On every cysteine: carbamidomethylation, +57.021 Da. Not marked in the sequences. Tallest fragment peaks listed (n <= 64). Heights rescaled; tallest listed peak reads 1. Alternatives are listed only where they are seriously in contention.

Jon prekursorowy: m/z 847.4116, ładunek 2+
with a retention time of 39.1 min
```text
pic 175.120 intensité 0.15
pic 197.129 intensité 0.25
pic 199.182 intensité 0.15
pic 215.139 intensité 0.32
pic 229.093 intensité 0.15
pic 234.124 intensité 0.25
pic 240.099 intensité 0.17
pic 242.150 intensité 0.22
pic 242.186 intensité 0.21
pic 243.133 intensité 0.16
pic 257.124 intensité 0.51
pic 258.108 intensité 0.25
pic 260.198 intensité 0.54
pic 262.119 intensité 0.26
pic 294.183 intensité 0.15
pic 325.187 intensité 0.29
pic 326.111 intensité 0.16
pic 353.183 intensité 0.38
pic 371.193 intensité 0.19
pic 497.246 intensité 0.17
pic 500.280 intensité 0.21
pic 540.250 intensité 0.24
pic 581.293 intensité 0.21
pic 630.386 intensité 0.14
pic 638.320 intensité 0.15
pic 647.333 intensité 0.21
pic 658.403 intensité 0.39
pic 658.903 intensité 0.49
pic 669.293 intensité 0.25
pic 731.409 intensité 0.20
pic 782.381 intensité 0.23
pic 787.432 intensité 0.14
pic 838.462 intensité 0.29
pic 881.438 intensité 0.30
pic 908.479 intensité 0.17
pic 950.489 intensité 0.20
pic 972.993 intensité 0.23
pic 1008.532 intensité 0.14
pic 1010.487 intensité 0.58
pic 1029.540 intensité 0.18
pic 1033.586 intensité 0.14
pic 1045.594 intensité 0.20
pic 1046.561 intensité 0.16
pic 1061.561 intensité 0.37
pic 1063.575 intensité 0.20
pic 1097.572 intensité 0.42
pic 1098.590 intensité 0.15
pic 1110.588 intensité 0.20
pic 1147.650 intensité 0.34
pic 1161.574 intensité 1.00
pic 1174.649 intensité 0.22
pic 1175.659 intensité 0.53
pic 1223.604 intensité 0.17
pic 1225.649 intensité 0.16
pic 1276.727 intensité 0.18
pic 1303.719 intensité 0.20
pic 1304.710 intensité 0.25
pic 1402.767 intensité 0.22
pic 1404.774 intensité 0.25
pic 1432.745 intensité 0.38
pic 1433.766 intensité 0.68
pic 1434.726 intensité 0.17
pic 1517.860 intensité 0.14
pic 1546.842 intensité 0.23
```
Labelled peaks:
294.183	y2 +FK
540.250	y4 +DM
669.293	y5 +E
782.381	y6 +I
881.438	y7 +V
1010.487	y8 +E
1223.604	y10 +NV
243.133	b2 +EL
215.139	a2
Proposed sequence: ELNNNVEVIEDMFK - 0.90
Modifications: none | Chemical formula: C73H116N18O26S | Theoretical neutral mass: 1692.8029 Da | Precursor mass error: +3.4 ppm | Share of listed intensity explained: 14% | Cleavages seen: 8 of 13 | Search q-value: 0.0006 | Neutral mass: 1692.809 Da | Residues the ladder does not order: E1-L2, N5-V6, D11-M12, F13-K14

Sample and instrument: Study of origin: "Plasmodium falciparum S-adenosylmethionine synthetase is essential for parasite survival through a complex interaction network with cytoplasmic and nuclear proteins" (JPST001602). Proteins were proteolysed with trypsin. Precursors were fragmented using HCD.